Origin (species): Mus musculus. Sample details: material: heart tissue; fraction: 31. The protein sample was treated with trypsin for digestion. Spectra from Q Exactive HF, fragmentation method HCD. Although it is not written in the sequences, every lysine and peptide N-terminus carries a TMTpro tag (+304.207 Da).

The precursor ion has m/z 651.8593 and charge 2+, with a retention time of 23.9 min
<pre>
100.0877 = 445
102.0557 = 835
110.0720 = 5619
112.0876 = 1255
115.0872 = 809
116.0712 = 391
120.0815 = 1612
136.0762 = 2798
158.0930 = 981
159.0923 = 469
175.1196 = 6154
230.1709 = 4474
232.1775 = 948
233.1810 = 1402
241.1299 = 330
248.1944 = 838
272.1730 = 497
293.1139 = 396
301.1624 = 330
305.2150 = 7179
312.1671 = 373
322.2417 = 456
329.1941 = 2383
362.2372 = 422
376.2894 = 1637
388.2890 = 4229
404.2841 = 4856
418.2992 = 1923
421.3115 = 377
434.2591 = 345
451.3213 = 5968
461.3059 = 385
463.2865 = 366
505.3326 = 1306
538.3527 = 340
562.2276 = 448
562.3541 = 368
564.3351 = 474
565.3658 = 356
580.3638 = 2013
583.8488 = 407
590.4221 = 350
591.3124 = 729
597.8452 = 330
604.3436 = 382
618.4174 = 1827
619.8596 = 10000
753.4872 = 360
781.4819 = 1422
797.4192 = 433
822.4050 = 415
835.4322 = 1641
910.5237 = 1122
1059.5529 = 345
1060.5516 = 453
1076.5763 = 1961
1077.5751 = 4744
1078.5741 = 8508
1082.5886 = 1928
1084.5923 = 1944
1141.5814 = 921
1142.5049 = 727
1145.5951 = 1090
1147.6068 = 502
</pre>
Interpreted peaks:
- 175.1196: y1
- 404.2841: b1
- 505.3326: b2
- 618.4174: b3
- 781.4819: b4
- 910.5237: b5
- 158.0930: y1-NH3
- 329.1941: y3-CH4SO
- 835.4322: y7-CH4SO
- 376.2894: a1
- 590.4221: a3
- 753.4872: a4
- 619.8596: precursor-CH4SO++
- 102.0557: imm E
- 112.0876: imm R-NH3
- 136.0762: imm Y
- 305.2150: intact tag
Possible identities:
#1 VTIYEAM(ox)R (98%)
Modifications: oxidation on M7
Mass error: +5.1 ppm
Share of listed intensity explained: 42%
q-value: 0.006
Protein match: Plectin (Plec, Q9QXS1)
Residues: 3513-3520
Protein's organism: Mus musculus
Precursor neutral mass: 1301.704 Da